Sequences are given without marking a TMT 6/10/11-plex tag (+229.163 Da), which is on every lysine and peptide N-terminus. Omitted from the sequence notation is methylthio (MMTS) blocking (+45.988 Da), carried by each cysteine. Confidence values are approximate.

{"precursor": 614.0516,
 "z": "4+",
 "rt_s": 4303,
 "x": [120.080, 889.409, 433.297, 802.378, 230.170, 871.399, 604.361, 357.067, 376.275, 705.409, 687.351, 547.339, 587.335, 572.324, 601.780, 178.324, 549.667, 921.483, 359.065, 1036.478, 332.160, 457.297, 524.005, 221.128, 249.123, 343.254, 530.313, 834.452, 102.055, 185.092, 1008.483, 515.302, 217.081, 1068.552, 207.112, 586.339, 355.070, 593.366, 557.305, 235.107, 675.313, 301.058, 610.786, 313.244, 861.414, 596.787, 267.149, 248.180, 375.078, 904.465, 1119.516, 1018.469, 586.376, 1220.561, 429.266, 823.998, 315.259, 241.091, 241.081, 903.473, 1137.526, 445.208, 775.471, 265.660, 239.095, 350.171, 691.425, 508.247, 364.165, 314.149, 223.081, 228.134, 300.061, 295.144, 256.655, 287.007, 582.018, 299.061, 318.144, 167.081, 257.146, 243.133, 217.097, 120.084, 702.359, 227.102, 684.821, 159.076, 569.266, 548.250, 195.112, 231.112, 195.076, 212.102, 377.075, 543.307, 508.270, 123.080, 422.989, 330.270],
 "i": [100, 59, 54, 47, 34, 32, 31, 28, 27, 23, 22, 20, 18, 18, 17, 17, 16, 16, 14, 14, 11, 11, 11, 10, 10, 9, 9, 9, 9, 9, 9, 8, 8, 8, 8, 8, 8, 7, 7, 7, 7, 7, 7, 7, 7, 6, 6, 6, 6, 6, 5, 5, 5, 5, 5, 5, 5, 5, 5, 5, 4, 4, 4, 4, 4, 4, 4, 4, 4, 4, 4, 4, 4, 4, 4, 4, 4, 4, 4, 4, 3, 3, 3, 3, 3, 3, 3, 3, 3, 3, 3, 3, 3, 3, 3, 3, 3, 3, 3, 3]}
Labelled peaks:
376.275,y1
433.297,y2
547.339,y3
604.361,y4
705.409,y5
834.452,y6
921.483,y7
1068.552,y8
343.254,b1
457.297,b2
572.324,b3
687.351,b4
802.378,b5
889.409,b6
1036.478,b7
1137.526,b8
530.313,y3-NH3
265.660,y3-NH3++
587.335,y4-NH3
903.473,y7-H2O
904.465,y7-NH3
871.399,b6-H2O
1018.469,b7-H2O
1119.516,b8-H2O
1220.561,b9-H2O
315.259,a1
861.414,a6
1008.483,a7
159.076,internal-TG
207.112,internal-SF-CO
217.081,internal-SE
217.097,internal-SF-H2O
221.128,internal-FT-CO
231.112,internal-FT-H2O
235.107,internal-SF
249.123,internal-FT
267.149,internal-FF-CO
295.144,internal-FF
332.160,internal-FTT-H2O
350.171,internal-FTT
102.055,imm(E)
120.080,imm(F)
230.170,tag ion
Peptide matches:
1. INDDDSFTTFFSETGNGK, 0.99
Formula: C102[13C]8H163N23[15N]2O38
Protein's organism: Mus musculus

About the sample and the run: Derived from Mus musculus. Digestion protease: trypsin. Instrument | Orbitrap Fusion Lumos.